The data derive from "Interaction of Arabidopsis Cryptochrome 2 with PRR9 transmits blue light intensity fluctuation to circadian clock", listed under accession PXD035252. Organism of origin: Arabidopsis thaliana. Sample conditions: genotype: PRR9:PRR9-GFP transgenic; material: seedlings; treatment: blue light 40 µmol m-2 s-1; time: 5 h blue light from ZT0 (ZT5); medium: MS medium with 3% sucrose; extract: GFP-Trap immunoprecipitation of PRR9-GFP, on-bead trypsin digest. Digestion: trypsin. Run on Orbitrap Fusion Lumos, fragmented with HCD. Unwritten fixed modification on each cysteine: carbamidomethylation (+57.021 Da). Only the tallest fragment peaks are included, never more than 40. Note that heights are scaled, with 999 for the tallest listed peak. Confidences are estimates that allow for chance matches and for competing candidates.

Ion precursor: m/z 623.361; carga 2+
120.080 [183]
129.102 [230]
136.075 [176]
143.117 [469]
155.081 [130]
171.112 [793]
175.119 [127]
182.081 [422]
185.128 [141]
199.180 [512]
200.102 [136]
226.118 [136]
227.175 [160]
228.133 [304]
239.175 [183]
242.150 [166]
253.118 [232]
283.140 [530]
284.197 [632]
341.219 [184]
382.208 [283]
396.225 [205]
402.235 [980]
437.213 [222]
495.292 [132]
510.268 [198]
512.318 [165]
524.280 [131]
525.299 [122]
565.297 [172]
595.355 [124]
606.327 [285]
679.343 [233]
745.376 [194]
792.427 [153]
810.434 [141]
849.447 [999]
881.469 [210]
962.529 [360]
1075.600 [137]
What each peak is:
- y4, 402.235
- y5, 565.297
- y6, 679.343
- y7, 792.427
- y8, 849.447
- y9, 962.529
- b2, 171.112
- b3, 284.197
- y1-18, 129.102
- a2, 143.117
- internal-PG, 155.081
- internal-LI-28, 199.180
- internal-LI, 227.175
- internal-IN, 228.133
- immonium Y, 136.075
Top hit: AVLIGINYPGTK (0.99)
Elemental formula: C58H96N14O16
Explained intensity: 56%
Bond coverage: 7 of 11
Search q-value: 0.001
Residues whose order the peaks leave open: A1-V2, P9-K12